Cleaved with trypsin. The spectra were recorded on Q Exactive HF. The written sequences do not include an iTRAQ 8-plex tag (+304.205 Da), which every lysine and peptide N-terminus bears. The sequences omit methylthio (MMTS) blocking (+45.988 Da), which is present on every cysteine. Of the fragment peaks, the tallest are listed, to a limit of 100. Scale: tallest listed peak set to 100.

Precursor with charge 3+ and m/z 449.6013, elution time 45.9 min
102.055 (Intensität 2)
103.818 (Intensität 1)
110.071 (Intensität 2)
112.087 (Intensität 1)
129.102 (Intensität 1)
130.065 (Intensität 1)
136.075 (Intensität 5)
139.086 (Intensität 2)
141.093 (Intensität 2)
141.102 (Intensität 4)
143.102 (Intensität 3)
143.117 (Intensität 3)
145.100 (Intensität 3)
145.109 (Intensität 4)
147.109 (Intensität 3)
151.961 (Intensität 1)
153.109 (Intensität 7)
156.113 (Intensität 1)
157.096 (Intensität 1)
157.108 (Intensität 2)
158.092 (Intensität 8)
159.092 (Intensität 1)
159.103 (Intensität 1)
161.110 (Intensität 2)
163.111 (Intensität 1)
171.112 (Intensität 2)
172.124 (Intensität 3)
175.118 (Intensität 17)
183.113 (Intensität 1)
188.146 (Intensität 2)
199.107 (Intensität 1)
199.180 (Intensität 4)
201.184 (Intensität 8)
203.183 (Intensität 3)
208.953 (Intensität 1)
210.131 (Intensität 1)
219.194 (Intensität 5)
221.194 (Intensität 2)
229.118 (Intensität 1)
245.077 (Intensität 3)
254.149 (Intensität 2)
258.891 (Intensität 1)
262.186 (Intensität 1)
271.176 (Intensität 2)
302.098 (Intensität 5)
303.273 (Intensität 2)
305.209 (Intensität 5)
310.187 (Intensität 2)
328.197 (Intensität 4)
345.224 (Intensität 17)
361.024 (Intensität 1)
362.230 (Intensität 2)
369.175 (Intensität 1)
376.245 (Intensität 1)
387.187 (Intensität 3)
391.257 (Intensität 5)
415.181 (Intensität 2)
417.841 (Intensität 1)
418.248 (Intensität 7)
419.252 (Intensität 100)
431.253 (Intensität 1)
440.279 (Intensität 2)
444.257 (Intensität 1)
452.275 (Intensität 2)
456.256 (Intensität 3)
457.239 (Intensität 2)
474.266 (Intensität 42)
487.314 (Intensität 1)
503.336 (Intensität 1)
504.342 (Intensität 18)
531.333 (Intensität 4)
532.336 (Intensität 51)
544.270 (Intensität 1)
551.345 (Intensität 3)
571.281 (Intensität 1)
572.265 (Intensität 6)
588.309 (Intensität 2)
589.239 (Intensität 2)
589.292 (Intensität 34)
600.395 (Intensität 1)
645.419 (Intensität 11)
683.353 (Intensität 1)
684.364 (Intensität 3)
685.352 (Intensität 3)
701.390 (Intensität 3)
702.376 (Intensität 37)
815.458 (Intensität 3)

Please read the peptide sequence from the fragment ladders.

Since the precursor at m/z 449.6013 has charge 3+, its neutral mass is 1345.782 Da.

y series | from C-terminus | start H2O + H+ (19.018):
y1 175.118: +156.100 = R
y3 345.224: +170.106 = perhaps A + V, or G + L/I (order unknown)
y4 474.266: +129.042 = E
y5 589.292: +115.026 = maybe D
y6 702.376: +113.084 = L/I
y7 815.458: +113.082 = L/I
Delta mass, final y ion to intact peptide (MH+): 531.33 = perhaps A + R, or L/I + N, or Q + V, after taking off the terminal +304.21 (order unknown)

In the b series, reading runs from the N-terminus and begins at a proton (1.007):
b1 419.252: +418.245 = N with the terminal +304.21
b2 532.336: +113.084 = L/I
b3 645.419: +113.083 = L/I

Putting the steps together: NLLL<gap 115.026>E<gap 170.106>R. This is not a full sequence. L is written for L/I.

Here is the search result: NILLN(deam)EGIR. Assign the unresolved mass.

115.026 Da is N(deam), whose residues add up to 115.027.
170.106 Da is GI, whose residues add up to 170.106.
The whole peptide comes to 1345.787 Da, against 1345.782 measured.

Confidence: 99%
Peak identities: immonium E at 102.06 | immonium R-NH3 at 112.09 | int GI-CO at 143.12 | y1-H2O at 157.11 | y1-NH3 at 158.09 | int GI at 171.11 | y1 at 175.12 | int LN(deam) at 229.12 | int N(deam)E at 245.08 | y2-NH3 at 271.18 | int N(deam)EG at 302.10 | y8^3 at 310.19 | y3-NH3 at 328.20 | y3 at 345.22 | a1 at 391.26 | int LN(deam)EG at 415.18 | b1 at 419.25 | y4-H2O at 456.26 | y4-NH3 at 457.24 | y4 at 474.27 | a2 at 504.34 | b2 at 532.34 | y5-H2O at 571.28 | y5-NH3 at 572.27 | y5 at 589.29 | b3 at 645.42 | y6-H2O at 684.36 | y6-NH3 at 685.35 | y6 at 702.38 | y7 at 815.46